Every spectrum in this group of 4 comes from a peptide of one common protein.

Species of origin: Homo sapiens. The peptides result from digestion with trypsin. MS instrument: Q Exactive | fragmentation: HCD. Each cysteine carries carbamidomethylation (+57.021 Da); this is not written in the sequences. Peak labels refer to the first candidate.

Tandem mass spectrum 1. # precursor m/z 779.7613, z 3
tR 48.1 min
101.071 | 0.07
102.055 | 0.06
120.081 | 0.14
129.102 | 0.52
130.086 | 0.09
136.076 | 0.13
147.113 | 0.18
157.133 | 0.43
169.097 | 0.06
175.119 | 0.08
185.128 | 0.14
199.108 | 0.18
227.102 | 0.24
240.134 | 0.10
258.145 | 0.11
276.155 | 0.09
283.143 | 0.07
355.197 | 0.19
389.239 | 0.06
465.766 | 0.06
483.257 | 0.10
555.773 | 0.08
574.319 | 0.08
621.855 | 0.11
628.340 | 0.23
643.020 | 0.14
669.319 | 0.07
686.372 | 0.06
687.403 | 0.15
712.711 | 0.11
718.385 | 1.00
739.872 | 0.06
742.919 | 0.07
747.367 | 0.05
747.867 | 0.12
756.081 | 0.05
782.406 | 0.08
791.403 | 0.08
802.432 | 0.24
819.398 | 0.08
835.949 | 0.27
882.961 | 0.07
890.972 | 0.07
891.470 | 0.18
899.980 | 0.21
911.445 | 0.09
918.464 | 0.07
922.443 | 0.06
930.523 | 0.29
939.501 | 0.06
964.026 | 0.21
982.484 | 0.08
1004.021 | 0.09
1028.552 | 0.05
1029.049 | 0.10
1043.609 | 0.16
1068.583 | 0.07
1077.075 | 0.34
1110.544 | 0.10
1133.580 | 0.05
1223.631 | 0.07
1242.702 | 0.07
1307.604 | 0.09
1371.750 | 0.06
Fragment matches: 718.39 (y19³⁺); 129.10 (y1-H2O); 157.13 (a2); 1077.08 (y19²⁺); 930.52 (y8); 835.95 (y15²⁺); 802.43 (y7); 227.10 (int(PE)); 964.03 (y17²⁺); 899.98 (y16²⁺); 355.20 (int(PEK)); 147.11 (y1); 199.11 (int(PE-CO)); 891.47 (y16-NH3²⁺); 1043.61 (y9); 687.40 (y6); 185.13 (b2); 621.86 (y11²⁺); 258.15 (y2-H2O); 483.26 (int(PEKQ)); 1029.05 (y18²⁺ M+1); 130.09 (y1-NH3); 276.16 (y2); 574.32 (y5); 890.97 (y16-H2O²⁺); 1242.70 (y11); 101.07 (Imm-Q); 742.92 (y13²⁺); 669.32 (int(PEKQGE)); 102.06 (Imm-E); 389.24 (y3); 465.77 (y8²⁺); 686.37 (y12²⁺); 1371.75 (y12); 1028.55 (y18²⁺); 756.08 (y20³⁺)
Proposed peptide: ALPEKQGEIEAQIKDLGQLEK, almost certain

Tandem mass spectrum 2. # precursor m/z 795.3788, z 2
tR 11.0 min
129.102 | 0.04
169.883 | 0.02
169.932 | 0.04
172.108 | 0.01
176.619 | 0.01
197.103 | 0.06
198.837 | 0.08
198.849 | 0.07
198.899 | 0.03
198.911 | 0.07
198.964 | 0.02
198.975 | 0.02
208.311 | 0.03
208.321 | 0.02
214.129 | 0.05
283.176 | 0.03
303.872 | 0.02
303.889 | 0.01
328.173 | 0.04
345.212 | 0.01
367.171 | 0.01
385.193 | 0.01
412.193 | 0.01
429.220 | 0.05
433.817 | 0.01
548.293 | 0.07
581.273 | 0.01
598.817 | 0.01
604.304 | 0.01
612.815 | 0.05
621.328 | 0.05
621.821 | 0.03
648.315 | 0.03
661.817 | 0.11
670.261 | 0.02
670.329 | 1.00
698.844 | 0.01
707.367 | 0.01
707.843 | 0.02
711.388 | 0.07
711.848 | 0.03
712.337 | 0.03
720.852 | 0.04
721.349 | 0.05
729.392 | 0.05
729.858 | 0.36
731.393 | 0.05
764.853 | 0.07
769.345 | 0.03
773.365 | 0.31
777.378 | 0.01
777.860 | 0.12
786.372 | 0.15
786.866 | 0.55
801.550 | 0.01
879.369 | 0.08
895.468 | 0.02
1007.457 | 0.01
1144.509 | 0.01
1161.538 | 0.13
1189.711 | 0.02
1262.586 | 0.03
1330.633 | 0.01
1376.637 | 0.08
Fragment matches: 670.33 (b12²⁺); 786.87 (precursor-NH3²⁺); 786.37 (precursor-H2O²⁺); 1161.54 (y10); 661.82 (b12-NH3²⁺); 879.37 (y7); 1376.64 (y12); 711.39 (b7); 548.29 (b10²⁺); 197.10 (b2-NH3); 612.82 (b11²⁺); 721.35 (b13²⁺ M+1); 429.22 (b4); 214.13 (b2); 328.17 (b3); 720.85 (b13²⁺); 1262.59 (y11); 711.85 (b13-H2O²⁺); 283.18 (int(PGK)); 712.34 (b13-NH3²⁺); 581.27 (y10²⁺); 1144.51 (y10-NH3); 1007.46 (y8); 604.30 (b11-NH3²⁺); 412.19 (b4-NH3)
Proposed peptide: GRNTPGKPMREDTM, almost certain

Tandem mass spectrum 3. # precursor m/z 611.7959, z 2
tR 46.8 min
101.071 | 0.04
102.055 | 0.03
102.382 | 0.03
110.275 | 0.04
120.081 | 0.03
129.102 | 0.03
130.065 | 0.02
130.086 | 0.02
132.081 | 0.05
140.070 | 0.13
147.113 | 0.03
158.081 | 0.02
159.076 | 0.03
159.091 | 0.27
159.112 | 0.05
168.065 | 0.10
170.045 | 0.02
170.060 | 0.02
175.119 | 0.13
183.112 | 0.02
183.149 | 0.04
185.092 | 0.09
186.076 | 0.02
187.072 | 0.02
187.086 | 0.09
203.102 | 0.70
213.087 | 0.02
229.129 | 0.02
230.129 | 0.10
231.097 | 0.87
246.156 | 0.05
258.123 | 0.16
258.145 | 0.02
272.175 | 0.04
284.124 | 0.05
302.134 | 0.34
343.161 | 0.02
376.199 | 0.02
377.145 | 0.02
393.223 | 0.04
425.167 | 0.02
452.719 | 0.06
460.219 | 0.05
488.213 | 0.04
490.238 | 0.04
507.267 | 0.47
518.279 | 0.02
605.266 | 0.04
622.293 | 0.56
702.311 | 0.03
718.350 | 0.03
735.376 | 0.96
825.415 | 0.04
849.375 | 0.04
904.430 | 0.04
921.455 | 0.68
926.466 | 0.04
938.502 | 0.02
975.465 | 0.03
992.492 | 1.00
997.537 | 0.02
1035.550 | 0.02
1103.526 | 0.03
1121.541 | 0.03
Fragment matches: 992.49 (y8); 735.38 (y6); 231.10 (b2); 203.10 (a2); 921.46 (y7); 622.29 (y5); 507.27 (y4); 302.13 (b3); 159.09 (Imm-W); 258.12 (int(AW)); 175.12 (y1); 230.13 (int(AW-CO)); 452.72 (y7-NH3²⁺); 284.12 (b3-H2O); 246.16 (y2); 460.22 (a4); 393.22 (y3); 490.24 (y4-NH3); 488.21 (b4); 605.27 (y5-NH3); 904.43 (y7-NH3); 120.08 (Imm-F); 102.06 (Imm-E); 718.35 (y6-NH3); 1103.53 (y9-H2O); 975.47 (y8-NH3); 1121.54 (y9); 229.13 (y2-NH3); 343.16 (int(LDN)); 376.20 (y3-NH3); 213.09 (b2-H2O); 377.15 (int(DNF))
Proposed peptide: TEAWLDNFAR, almost certain

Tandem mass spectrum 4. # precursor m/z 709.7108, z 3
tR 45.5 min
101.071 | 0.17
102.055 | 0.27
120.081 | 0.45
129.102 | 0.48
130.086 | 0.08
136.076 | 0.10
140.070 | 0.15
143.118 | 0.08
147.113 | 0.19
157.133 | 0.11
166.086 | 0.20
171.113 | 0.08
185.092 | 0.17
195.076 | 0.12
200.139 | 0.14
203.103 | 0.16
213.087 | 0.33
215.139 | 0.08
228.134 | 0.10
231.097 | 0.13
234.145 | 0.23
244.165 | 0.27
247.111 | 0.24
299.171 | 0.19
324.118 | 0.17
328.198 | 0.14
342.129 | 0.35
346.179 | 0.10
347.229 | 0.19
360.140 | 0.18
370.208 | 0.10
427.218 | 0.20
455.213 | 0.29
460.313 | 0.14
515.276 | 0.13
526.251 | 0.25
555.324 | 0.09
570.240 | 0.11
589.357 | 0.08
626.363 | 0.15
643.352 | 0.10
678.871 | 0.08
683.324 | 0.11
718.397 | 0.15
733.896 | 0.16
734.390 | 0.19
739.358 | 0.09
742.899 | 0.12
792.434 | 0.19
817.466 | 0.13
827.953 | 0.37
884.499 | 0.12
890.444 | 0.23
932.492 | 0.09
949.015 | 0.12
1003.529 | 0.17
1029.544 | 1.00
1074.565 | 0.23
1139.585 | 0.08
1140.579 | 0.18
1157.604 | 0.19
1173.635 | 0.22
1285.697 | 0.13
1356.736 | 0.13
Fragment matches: 1029.54 (y9); 129.10 (y1-H2O); 827.95 (y15²⁺); 342.13 (b3-H2O); 213.09 (b2-H2O); 455.21 (b4-H2O); 102.06 (a1); 526.25 (b5-H2O); 234.15 (y2); 792.43 (y14²⁺); 1157.60 (y10); 147.11 (y1); 299.17 (int(AVQ)); 347.23 (y3); 734.39 (y13-NH3²⁺); 360.14 (b3); 1140.58 (y10-NH3); 101.07 (Imm-Q); 733.90 (y13-H2O²⁺); 203.10 (a2); 718.40 (y6); 328.20 (int(QAK)); 200.14 (int(AK)); 460.31 (y4); 1285.70 (y11); 817.47 (y7); 515.28 (y9²⁺); 231.10 (b2); 1356.74 (y12); 949.02 (y17²⁺); 742.90 (y13²⁺); 884.50 (y16²⁺); 683.32 (int(PDVEEI)); 570.24 (int(PDVEE)); 370.21 (int(AVQA)); 643.35 (y11²⁺); 228.13 (int(VQ)); 932.49 (y8); 678.87 (y12²⁺); 130.09 (y1-NH3); 1139.59 (y10-H2O); 171.11 (int(AV)); 143.12 (int(AV-CO)); 589.36 (y5)
Proposed peptide: ETEIAVQAKQPDVEEILSK, almost certain

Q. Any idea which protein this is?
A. Dystrophin (DMD, P11532).